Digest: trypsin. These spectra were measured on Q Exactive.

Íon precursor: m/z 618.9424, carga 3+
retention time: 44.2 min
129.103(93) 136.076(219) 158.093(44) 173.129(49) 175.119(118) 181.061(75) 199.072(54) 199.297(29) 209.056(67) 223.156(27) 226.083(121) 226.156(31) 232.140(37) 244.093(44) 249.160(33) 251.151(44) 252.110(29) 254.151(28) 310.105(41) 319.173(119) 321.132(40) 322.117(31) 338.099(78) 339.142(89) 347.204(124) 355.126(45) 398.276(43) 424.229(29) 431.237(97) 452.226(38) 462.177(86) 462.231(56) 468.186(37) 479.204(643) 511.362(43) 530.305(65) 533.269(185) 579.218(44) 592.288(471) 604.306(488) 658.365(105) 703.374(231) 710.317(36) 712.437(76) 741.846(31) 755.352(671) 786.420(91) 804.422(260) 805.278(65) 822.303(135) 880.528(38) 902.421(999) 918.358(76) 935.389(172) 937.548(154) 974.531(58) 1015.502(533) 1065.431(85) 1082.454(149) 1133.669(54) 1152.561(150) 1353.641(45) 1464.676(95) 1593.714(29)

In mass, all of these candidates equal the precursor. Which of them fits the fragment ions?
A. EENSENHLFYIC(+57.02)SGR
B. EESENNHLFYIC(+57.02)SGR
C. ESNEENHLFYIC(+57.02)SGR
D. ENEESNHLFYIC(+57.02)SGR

D; ENEESNHLFYIC(+57.02)SGR. Matched b and y ions: 10 for A, 9 for B, 9 for C and 12 for D.

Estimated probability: 0.99
Fragment assignments: y1 = 175.119; y2 = 232.140; y3 = 319.173; y4 = 479.204; y5 = 592.288; y6 = 755.352; y7 = 902.421; y8 = 1015.502; y9 = 1152.561; y11 = 1353.641; y12^2 = 741.846; b2 = 244.093; y1-NH3 = 158.093; y4-NH3 = 462.177; y12-H2O = 1464.676; y13-H2O = 1593.714; b2-H2O = 226.083; b3-H2O = 355.126; b7-H2O = 822.303; b8-H2O = 935.389; b9-H2O = 1082.454; internal HL-CO = 223.156; internal HL = 251.151; internal NH = 252.110; internal SNH-H2O = 321.132; internal SNH = 339.142; internal SNHL = 452.226; internal ESNH = 468.186; immonium Y = 136.076
Probable co-eluting peptide: KVAVIGSGPAGLTVAADTAR, 3+, precursor 618.69. Ions: y3 = 347.204; b4 = 398.276; y4 = 462.231; b5 = 511.362; y5 = 533.269; y6 = 604.306; y7 = 703.374; b8 = 712.437; y8 = 804.422; b10 = 880.528; b11 = 937.548; y10 = 974.531